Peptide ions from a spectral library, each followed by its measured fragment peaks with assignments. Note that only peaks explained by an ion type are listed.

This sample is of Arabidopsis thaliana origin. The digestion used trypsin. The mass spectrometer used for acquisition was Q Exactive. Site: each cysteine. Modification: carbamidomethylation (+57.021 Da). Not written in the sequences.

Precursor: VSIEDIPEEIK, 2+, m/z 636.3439
469.229 (13.8) (int(IPEE))
615.339 (98.7) (y5)
728.421 (39.2) (y6)
843.449 (56.9) (y7)
972.489 (100.0) (y8)
1085.576 (35.8) (y9)
1172.612 (40.9) (y10)
Conf.: confident

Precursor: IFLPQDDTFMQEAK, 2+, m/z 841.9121
475.253 (3.1) (y4)
606.295 (5.1) (y5)
646.781 (8.6) (y11-NH3++)
655.298 (45.5) (y11++)
711.832 (7.0) (y12++)
753.362 (2.6) (y6)
854.410 (7.6) (y7)
969.447 (3.4) (y8)
1084.462 (25.9) (y9)
1195.510 (7.0) (y10-NH3)
1212.533 (16.3) (y10)
1292.569 (4.1) (y11-NH3)
1309.582 (100.0) (y11)
1422.660 (11.0) (y12)
Conf.: confident